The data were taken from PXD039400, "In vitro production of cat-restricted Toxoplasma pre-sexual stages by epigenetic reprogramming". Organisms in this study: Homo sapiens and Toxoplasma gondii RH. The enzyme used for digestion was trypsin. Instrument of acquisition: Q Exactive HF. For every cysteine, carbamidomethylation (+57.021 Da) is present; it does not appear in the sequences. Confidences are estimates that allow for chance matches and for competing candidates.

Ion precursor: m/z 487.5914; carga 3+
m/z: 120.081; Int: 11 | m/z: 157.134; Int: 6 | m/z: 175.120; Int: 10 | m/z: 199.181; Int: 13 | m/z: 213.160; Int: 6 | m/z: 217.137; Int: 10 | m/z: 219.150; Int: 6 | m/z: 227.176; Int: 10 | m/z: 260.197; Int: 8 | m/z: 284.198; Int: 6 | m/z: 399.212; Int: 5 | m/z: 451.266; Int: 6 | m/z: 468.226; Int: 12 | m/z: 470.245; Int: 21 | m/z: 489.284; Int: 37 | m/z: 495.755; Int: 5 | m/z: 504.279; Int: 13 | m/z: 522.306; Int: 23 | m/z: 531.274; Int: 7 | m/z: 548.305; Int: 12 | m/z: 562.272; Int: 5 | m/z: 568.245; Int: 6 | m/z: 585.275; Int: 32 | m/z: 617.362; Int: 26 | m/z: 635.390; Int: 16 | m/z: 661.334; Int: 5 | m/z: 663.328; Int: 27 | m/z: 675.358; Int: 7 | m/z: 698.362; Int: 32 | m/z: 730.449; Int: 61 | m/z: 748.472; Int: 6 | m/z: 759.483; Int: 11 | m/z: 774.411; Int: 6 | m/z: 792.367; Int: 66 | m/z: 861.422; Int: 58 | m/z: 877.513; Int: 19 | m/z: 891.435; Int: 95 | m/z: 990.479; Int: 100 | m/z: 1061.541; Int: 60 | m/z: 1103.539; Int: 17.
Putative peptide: LIMLEYLDASHR - almost certain
Modifications: none
Chemical formula: C65H105N17O19S
Error: +2.1 ppm
Share of listed intensity explained: 35%
Backbone bonds with an ion: 9 of 11
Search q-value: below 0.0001
Precursor neutral mass: 1459.752 Da
Stretches of unproven order: S10-H11
Assignments: 990.479 -> y8+; 861.422 -> y7+; 585.275 -> y5+; 698.362 -> y6+; 470.245 -> y4+; 1103.539 -> y9+; 199.181 -> a2+; 227.176 -> b2+; 175.120 -> y1+; 568.245 -> y5-NH3+; 399.212 -> y3+